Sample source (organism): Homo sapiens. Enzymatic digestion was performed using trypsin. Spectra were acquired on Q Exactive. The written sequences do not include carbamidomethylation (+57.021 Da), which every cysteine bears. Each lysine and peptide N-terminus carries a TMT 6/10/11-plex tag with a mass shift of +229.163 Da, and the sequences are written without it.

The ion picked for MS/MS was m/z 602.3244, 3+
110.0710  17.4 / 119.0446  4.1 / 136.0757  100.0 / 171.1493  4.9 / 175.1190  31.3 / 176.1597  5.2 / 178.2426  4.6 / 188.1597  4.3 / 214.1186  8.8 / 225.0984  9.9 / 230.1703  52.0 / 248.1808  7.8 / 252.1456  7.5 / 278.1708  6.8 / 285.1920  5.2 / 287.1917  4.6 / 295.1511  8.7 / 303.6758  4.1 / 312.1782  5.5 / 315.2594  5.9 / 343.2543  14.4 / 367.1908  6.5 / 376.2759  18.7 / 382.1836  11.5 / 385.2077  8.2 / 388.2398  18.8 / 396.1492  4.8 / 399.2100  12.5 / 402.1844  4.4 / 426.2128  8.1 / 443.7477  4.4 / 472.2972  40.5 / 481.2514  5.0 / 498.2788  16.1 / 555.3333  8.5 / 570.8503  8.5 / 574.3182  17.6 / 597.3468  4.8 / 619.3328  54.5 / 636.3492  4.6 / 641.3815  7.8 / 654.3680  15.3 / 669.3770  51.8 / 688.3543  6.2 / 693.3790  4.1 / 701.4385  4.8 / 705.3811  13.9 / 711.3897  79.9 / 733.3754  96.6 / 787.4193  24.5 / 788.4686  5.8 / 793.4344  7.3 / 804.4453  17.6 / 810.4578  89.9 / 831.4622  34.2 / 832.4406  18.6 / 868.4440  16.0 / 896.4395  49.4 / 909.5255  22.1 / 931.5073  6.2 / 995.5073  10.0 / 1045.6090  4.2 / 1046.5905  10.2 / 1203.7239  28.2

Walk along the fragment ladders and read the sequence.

Charge 3+ and m/z 602.3244 put the neutral mass of the precursor at 1803.951 Da.

The y ladder begins at 19.018 (water plus a proton) and is read from the C-terminus:
y1 175.1190: +156.1012 = R
y2 312.1782: +137.0592 = H
y3 399.2100: +87.0318 = S
y4 498.2788: +99.0688 = V
y5 597.3468: +99.0680 = V
y6 654.3680: +57.0212 = G
y7 711.3897: +57.0217 = G
y8 810.4578: +99.0681 = V
y9 909.5255: +99.0677 = V
Interval from the last y ion to the full peptide (MH+): 895.43 = an unread stretch

b series (read from the N-terminus; start 1.007, a proton):
b1 343.2543: +342.2470 = L/I with the terminal +229.16
b2 472.2972: +129.0429 = E
b3 619.3328: +147.0356 = M(+15.99)
b4 733.3754: +114.0426 = N
b5 896.4395: +163.0641 = Y
b6 995.5073: +99.0678 = V

The matched peptide is LEM(ox)NYVVGGVVSHR, calculated mass 1803.950 Da. The steps do not tell L from I, so the letters chosen there are not shown by the ladders.

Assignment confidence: confident
Peak identities:
ion	m/z
immonium H	110.0710
immonium Y	136.0757
y1	175.1190
internal VGG	214.1186
internal SH	225.0984
tag ion	230.1703
y2-NH3	295.1511
y2	312.1782
a1	315.2594
b1	343.2543
y3-NH3	382.1836
y3	399.2100
b2	472.2972
y4-NH3	481.2514
y4	498.2788
b3-CH4SO	555.3333
y5	597.3468
b3	619.3328
y6	654.3680
b4-CH4SO	669.3770
y7-H2O	693.3790
a4	705.3811
y7	711.3897
b4	733.3754
y8-NH3	793.4344
y8	810.4578
b5-CH4SO	832.4406
a5	868.4440
b5	896.4395
y9	909.5255
b6-CH4SO	931.5073
b6	995.5073